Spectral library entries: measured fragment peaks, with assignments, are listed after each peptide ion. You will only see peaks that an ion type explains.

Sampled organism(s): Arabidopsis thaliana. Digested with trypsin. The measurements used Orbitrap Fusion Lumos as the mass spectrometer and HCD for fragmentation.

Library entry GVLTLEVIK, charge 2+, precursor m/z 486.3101
-----
129.102,999 "a2+"
130.086,35 "y1-NH3+"
147.113,98 "y1+"
157.097,388 "b2+"
185.164,21 "VL-CO internal"
187.144,123 "LT-CO internal"
197.128,23 "LT-H2O internal"
213.159,16 "VL internal"
215.139,172 "LT internal"
229.118,14 "EV internal"
242.186,17 "a3+"
243.134,37 "LE internal"
260.196,113 "y2+"
270.181,117 "b3+"
342.202,58 "LEV internal"
344.181,95 "TLE internal"
351.723,10 "y6++"
353.218,32 "b4-H2O+"
359.265,98 "y3+"
371.228,41 "b4+"
399.260,118 "y7-H2O++"
408.265,94 "y7++"
427.290,11 "VLTL internal"
443.249,136 "TLEV internal"
448.794,21 "y8-H2O++"
455.286,15 "LEVI internal"
457.265,67 "LTLE internal"
466.301,12 "b5-H2O+"
470.297,16 "y4-H2O+"
477.304,101 "p-H2O++"
488.307,131 "y4+"
595.343,11 "b6-H2O+"
601.391,470 "y5+"
684.428,20 "y6-H2O+"
694.413,19 "b7-H2O+"
702.438,945 "y6+"
712.423,78 "b7+"
797.511,108 "y7-H2O+"
815.522,960 "y7+"
-----
Confidence: firm, 99%

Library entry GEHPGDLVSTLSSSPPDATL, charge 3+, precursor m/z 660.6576
-----
215.138,115 "y2-H2O+"
233.149,435 "y2+"
284.123,69 "PDA internal"
310.139,352 "PPD internal"
324.130,116 "b3+"
381.176,191 "PPDA internal"
389.199,73 "STLS internal"
397.170,82 "SPPD internal"
403.195,70 "b8++"
482.223,253 "PPDAT internal"
488.229,89 "b10-H2O++"
497.235,84 "b10++"
516.263,73 "y5+"
544.772,83 "b11-H2O++"
553.777,61 "b11++"
595.307,327 "y6-H2O+"
597.292,76 "b12++"
597.796,82 "b12++ iso1"
613.318,999 "y6+"
682.337,77 "y7-H2O+"
700.349,158 "y7+"
706.314,335 "b7+"
787.380,81 "y8+"
805.381,363 "b8+"
856.403,163 "y9-H2O+"
874.408,250 "y9+"
892.413,129 "b9+"
915.928,64 "b19-H2O++"
975.451,381 "b10-H2O+"
993.462,296 "b10+"
1088.535,72 "y11+"
1106.543,165 "b11+"
1193.576,87 "b12+"
1349.628,225 "b14-H2O+"
1367.639,182 "b14+"
1368.644,188 "b14+ iso1"
-----
Confidence: firm, 99%